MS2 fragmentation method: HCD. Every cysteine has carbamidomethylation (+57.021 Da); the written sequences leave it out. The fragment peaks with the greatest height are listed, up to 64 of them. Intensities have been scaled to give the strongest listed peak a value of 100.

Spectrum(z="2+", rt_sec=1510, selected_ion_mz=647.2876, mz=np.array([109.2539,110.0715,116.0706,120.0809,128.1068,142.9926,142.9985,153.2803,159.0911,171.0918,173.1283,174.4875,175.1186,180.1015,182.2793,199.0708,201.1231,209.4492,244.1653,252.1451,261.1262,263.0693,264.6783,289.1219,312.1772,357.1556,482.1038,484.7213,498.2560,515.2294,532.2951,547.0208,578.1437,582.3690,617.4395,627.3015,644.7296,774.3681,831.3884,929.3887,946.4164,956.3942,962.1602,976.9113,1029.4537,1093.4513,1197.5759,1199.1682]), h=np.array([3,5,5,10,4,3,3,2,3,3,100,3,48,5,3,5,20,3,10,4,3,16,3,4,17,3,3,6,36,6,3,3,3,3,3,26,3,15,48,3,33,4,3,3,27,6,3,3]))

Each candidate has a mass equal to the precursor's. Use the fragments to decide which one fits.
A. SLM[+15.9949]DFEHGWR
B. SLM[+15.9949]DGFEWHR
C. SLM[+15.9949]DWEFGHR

Candidate B.

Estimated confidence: very strong
Assignments: imm. H at 110.0715, imm. F at 120.0809, imm. W at 159.0911, a2 at 173.1283, y1 at 175.1186, b2 at 201.1231, int(LM[+15.9949]) at 261.1262, int(M[+15.9949]D) at 263.0693, y2 at 312.1772, y3 at 498.2560, y4 at 627.3015, y5 at 774.3681, y6 at 831.3884, y7-NH3 at 929.3887, y7 at 946.4164, y8-CH4SO at 1029.4537, y8 at 1093.4513